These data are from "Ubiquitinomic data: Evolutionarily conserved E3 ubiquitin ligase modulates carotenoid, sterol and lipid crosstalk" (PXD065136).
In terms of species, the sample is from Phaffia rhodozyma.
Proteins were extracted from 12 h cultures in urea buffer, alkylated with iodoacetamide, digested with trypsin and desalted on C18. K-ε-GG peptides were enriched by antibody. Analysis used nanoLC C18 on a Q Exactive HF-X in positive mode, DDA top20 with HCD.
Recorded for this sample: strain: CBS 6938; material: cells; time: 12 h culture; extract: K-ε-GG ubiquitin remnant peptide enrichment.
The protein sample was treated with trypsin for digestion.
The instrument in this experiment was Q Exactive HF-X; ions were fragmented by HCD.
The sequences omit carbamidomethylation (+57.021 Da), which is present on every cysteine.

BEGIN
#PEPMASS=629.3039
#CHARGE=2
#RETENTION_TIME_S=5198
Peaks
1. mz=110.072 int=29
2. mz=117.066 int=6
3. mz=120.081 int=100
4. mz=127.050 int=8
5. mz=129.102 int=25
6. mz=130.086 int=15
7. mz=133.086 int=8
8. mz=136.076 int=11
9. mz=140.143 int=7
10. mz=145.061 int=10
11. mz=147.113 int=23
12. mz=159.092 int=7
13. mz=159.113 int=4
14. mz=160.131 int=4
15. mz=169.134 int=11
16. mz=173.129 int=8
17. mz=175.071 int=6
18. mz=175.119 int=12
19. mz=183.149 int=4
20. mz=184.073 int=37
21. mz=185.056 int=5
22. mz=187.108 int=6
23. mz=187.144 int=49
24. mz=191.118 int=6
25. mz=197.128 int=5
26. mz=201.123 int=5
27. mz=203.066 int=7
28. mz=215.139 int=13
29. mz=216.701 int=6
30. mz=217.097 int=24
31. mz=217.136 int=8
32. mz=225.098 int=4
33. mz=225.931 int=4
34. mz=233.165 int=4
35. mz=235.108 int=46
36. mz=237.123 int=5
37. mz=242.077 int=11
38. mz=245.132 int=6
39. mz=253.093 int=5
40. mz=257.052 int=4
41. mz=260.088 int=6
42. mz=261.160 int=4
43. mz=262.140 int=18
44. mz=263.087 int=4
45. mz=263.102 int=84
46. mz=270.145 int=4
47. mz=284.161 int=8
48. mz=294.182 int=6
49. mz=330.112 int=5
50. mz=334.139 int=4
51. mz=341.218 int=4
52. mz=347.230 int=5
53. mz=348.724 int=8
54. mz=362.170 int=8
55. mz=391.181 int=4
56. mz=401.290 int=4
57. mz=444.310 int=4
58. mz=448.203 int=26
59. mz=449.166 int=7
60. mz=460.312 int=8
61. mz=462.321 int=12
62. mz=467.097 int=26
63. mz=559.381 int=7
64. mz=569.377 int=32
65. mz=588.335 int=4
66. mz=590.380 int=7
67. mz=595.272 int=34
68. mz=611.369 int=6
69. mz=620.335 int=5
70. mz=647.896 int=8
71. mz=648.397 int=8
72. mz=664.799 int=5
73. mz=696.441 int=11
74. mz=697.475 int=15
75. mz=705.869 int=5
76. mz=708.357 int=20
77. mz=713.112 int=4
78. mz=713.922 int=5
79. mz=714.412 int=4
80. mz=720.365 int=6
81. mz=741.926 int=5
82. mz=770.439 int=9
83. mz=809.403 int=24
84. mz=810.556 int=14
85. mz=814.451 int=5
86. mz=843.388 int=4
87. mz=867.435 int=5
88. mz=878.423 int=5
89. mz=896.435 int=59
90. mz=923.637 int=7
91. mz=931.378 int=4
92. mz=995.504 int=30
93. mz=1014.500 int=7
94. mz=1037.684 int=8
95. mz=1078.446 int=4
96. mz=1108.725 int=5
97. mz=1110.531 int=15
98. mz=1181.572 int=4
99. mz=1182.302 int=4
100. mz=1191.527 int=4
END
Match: FDVSTLFGEDK (confidence 99%)
Modifications: none; Chemical formula: C57H84N12O20; Precursor mass error: +0.6 ppm; Matched intensity: 52%; Organism: Phaffia rhodozyma
Interpreted peaks: imm(F) at 120.081 | y1-H2O at 129.102 | y1-NH3 at 130.086 | y1 at 147.113 | internal-VS-CO at 159.113 | internal-VS at 187.108 | internal-TL-CO at 187.144 | internal-TL-H2O at 197.128 | internal-TL at 215.139 | internal-LF-CO at 233.165 | a2 at 235.108 | internal-LF at 261.160 | y2 at 262.140 | b2 at 263.102 | internal-FGE at 334.139 | b3 at 362.170 | y3 at 391.181 | y4 at 448.203 | internal-FGED at 449.166 | y5 at 595.272 | y6 at 708.357 | y7 at 809.403 | y8-H2O at 878.423 | y8 at 896.435 | y9 at 995.504 | y10 at 1110.531